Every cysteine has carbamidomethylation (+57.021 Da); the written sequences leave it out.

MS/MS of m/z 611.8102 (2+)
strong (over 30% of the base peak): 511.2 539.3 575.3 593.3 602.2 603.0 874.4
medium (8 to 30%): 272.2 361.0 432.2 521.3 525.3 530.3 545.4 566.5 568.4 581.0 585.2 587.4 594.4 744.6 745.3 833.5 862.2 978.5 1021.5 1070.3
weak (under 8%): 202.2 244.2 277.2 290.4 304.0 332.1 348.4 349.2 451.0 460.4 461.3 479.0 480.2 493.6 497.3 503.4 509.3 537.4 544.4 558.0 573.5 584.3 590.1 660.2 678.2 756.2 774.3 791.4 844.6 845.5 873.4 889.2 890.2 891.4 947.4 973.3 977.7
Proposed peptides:
1. SNFEEALAAHK(+6) (secure, 99%)
Modifications: a heavy SILAC label on K11 | Calculated monoisotopic mass: 1221.6085 Da | Error: -2.2 ppm | Matched intensity: 26% | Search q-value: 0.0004 | Protein: Protein disulfide-isomerase (P4hb, P09103) | Position in protein: 34-44 | Order not fixed by the main ion series: E5-A6, A9-H10
Fragment assignments: 272.2 y2-H2O | 332.1 b3-NH3 | 361.0 y3 | 432.2 y4 | 511.2 y9 2+ | 545.4 y5 | 568.4 y10 2+ | 590.1 b5-NH3 | 660.2 b6-H2O | 678.2 b6 | 745.3 y7 | 774.3 b7-NH3 | 791.4 b7 | 862.2 b8 | 874.4 y8 | 1021.5 y9 | 1070.3 b10

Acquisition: The sample originates from Mus musculus. Sample conditions: strain: TtT/GF; material: cultured cells; silac mix: vehicle (light) and TGFβ (heavy); fraction: fraction 10. Proteins were subjected to digestion with trypsin. Source instrument: LTQ Orbitrap. Fragment tolerance: 0.5 m/z.